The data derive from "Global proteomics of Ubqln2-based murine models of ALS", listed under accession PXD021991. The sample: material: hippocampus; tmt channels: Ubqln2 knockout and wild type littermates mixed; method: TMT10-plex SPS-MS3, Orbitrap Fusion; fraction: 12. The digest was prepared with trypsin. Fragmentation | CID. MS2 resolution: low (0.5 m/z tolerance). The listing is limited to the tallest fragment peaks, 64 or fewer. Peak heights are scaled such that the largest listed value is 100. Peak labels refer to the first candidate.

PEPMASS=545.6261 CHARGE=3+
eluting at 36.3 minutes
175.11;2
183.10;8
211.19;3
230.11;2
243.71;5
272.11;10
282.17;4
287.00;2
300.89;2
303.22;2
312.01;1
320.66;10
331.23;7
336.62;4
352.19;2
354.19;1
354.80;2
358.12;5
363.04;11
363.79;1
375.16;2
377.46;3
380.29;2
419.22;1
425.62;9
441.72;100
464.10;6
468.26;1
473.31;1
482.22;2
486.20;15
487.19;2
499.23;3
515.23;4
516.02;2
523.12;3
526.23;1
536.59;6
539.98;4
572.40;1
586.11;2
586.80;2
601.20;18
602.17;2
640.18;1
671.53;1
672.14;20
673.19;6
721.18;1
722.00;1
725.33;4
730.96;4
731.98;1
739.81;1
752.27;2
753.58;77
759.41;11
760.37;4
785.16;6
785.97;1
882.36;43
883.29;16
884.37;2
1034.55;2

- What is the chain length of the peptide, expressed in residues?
  Its length is 12 residues.

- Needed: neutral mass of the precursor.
  From (m/z − 1.00728) × 3 we get 1633.856 Da.

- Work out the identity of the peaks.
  [(272.11, "b3++"), (287.00, "y2-NH3"), (320.66, "b4++"), (336.62, "y5++"), (358.12, "b1"), (425.62, "b6++"), (441.72, "y7++"), (464.10, "y3"), (486.20, "b2"), (487.19, "b2 M+1"), (515.23, "a3"), (601.20, "y4"), (602.17, "y4 M+1"), (672.14, "y5"), (673.19, "y5 M+1"), (725.33, "a5"), (730.96, "b11++"), (785.16, "y6"), (785.97, "y6 M+1"), (882.36, "y7"), (883.29, "y7 M+1"), (1034.55, "b8")]

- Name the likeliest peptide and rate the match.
  [+229.1629]-QQGPIPIAHC[+57.0215]ER
Probability correct: 0.99
Runners-up: none